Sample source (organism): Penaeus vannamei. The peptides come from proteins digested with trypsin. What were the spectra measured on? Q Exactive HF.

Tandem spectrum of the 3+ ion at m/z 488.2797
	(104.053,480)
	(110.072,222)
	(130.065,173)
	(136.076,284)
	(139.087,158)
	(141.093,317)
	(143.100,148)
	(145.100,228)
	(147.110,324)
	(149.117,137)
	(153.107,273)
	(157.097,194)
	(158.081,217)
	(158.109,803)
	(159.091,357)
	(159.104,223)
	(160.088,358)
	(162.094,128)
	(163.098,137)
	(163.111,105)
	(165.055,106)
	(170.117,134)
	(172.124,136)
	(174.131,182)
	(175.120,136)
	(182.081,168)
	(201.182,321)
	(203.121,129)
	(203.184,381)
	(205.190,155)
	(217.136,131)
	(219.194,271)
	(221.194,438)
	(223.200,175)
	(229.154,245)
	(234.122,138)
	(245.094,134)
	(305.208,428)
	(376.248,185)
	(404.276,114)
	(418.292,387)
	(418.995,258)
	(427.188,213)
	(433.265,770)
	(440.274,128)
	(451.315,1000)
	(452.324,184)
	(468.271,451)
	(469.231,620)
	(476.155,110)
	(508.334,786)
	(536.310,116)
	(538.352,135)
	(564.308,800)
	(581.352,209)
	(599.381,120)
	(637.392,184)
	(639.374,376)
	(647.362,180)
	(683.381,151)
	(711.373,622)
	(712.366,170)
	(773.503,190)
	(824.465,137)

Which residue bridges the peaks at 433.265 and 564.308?
A gap of 131.043 fits methionine (M), residue mass 131.040.

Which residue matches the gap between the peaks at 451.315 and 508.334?
Here the gap is 57.019, a match for glycine (G) with its residue mass of 57.021.

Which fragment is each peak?
451.32: y1 | 508.33: y2 | 639.37: y3 | 433.27: b1 | 564.31: b2 | 711.37: b3 | 824.47: b4 | 536.31: a2 | 683.38: a3 | 104.05: immonium M | 305.21: cleaved tag

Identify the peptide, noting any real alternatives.
[+304.2054]-QMFIMGK[+304.2054]
Probability: 99%

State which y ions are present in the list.
y1, y2 and y3.

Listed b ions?
b1, b2, b3 and b4.